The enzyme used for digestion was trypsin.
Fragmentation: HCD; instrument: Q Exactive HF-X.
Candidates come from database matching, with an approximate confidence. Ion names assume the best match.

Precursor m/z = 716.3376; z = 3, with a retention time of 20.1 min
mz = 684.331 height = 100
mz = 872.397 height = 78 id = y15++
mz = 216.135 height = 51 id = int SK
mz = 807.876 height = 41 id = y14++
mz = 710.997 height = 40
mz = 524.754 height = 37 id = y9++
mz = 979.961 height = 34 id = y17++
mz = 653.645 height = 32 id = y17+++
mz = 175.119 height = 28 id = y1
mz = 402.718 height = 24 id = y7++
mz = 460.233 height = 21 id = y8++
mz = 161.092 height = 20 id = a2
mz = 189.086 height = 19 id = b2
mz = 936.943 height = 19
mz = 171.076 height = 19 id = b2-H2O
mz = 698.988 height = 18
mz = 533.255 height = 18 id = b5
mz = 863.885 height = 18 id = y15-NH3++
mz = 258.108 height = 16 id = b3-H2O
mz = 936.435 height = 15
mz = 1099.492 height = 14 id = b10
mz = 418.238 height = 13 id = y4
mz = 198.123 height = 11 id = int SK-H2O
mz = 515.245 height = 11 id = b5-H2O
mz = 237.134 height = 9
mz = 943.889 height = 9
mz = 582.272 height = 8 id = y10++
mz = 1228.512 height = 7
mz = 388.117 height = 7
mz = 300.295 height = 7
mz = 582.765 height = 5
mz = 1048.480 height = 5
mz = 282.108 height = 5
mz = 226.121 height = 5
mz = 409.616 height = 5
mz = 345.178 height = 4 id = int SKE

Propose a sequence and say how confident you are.
STSKENSHLDEDRTEAATR [99%]